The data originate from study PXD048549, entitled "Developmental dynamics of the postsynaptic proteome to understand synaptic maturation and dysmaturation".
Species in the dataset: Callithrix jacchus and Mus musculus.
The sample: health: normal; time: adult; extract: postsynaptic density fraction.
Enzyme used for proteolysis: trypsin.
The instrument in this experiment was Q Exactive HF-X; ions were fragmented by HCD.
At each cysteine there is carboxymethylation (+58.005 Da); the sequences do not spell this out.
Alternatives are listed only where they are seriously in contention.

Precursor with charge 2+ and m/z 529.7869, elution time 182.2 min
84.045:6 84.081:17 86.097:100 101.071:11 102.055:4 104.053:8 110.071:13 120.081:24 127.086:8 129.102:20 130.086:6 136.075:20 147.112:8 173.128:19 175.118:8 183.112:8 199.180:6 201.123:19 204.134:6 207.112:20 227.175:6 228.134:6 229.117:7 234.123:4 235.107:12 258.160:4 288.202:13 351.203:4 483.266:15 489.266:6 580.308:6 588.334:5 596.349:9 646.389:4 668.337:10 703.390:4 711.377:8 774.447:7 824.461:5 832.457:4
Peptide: AYLDIPNPR (secure)
Calculated monoisotopic mass: 1057.5556 Da; Mass error: +3.4 ppm; Intensity explained: 48%; Bond coverage: 5 of 8; Source protein: Citron Rho-interacting kinase (CIT, F6XE30); Protein positions: 1906-1914; Precursor neutral mass: 1057.559 Da
Peak annotations:
86.097	imm(L/I)
136.075	imm(Y)
175.118	y1
201.123	int(LD-CO)
207.112	a2
229.117	int(LD)
235.107	b2
483.266	y4
596.349	y5
711.377	y6
824.461	y7